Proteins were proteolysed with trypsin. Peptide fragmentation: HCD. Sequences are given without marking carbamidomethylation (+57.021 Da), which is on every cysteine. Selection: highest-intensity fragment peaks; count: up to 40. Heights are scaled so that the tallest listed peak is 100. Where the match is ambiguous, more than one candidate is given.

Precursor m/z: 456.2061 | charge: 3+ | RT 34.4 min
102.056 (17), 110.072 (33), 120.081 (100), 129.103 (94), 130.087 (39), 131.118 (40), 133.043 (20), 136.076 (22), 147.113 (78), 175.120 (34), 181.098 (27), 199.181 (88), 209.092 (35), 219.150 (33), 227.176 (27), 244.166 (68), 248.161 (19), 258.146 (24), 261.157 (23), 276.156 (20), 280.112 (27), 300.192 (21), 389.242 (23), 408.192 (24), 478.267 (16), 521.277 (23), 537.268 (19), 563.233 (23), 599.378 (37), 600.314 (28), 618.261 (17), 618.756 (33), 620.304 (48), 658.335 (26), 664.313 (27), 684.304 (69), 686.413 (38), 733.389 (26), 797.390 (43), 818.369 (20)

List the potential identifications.
LQCFCHLCTK (prob. 99%)

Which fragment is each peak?
  147.11 y1
  248.16 y2
  408.19 y3
  521.28 y4
  658.34 y5
  818.37 y6
  563.23 y8²⁺
  129.10 y1-H2O
  130.09 y1-NH3
  618.26 y9-H2O²⁺
  618.76 y9-NH3²⁺
  110.07 immonium H
  120.08 immonium F
  133.04 immonium C(cam)